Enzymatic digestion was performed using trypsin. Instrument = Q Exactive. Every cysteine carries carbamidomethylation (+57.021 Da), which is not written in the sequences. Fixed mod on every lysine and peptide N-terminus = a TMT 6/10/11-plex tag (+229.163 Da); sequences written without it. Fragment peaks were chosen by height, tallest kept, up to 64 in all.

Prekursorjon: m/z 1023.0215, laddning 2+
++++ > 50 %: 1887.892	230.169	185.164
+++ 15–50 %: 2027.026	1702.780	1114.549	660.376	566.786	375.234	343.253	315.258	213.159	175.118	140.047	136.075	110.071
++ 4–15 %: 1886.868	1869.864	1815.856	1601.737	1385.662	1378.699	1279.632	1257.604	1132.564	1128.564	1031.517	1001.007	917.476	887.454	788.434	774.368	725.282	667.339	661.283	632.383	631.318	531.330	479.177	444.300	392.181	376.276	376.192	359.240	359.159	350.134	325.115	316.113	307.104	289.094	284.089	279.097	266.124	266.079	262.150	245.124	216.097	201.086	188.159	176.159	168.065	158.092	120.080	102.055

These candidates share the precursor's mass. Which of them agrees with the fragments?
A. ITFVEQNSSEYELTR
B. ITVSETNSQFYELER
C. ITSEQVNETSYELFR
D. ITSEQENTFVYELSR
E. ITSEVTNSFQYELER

D, namely ITSEQENTFVYELSR. Matches (b and y ions) = 5 for A, 5 for B, 10 for C, 19 for D and 8 for E.

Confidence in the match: high
Ions assigned: E immonium (102.055), F immonium (120.080), Y immonium (136.075), y1-NH3+ (158.092), y1+ (175.118), NT internal (216.097), cleaved tag (230.169), y2-NH3+ (245.124), y2+ (262.150), a1+ (315.258), b1+ (343.253), y3+ (375.234), VYE internal (392.181), b2+ (444.300), b3+ (531.330), a4+ (632.383), b4+ (660.376), y5+ (667.339), b5+ (788.434), b6+ (917.476), b7+ (1031.517), b8-H2O+ (1114.549), y9+ (1128.564), b8+ (1132.564), y10+ (1257.604), b9+ (1279.632), b10+ (1378.699), y11+ (1385.662), y13+ (1601.737), y14+ (1702.780)